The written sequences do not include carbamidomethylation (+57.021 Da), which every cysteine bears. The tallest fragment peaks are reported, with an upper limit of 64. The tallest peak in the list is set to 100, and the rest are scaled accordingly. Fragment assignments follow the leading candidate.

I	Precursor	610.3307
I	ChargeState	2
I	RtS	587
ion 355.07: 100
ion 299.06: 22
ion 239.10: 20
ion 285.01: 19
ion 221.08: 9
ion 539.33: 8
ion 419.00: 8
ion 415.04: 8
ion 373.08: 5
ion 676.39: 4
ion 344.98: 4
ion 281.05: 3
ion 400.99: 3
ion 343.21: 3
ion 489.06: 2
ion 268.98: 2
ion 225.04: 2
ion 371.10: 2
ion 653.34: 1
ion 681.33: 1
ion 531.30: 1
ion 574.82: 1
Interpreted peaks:
343.21,y3 +PAR
539.33,y5 +PV
676.39,y6 +H
531.30,y10²⁺
574.82,y11²⁺ +S
681.33,b7
653.34,a7
What it could be:
#1 ASGGAK(+72.02)HPVPAR [less likely, 30%]
#2 other [more likely than not, 70%]
Neutral mass: 1218.647 Da

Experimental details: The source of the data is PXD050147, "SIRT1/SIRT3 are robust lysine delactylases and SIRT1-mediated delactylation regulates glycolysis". Sample source (organism): Homo sapiens. Sample conditions: strain: HepG2; material: cells; health: hepatoblastoma; genotype: wild type; extract: lysine lactylation peptide enrichment (pan anti-Kla). Digestion protease: trypsin. The fragmentation method was HCD, and the measurements were made on Q Exactive HF.